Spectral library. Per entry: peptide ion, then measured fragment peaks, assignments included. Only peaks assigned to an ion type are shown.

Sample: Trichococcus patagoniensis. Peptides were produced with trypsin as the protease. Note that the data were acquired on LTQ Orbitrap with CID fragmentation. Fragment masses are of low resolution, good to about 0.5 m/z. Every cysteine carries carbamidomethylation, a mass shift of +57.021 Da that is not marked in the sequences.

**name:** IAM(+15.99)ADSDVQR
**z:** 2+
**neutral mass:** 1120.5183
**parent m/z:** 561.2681
MZ;rel. int. (%);label
303.10;11;y2
402.19;5;y3
402.95;9;b4
469.13;100;y8^2
504.59;22;y9^2
517.47;8;y4
518.28;10;b5
552.03;20;prec-H2O^2
604.33;17;y5
605.50;1;y5 M+1
719.20;37;y6
790.47;28;y7
937.29;33;y8
947.26;8;b9
1008.20;7;y9
Certainty: 0.99

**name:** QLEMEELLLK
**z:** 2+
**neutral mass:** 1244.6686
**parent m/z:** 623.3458
MZ;rel. int. (%);label
260.07;2;y2
373.28;2;y3
484.95;5;b4-NH3
614.24;100;prec-H2O^2
744.24;20;y6
855.38;5;b7-H2O
875.53;10;y7
876.45;1;y7 M+1
1004.21;9;y8
Certainty: 0.98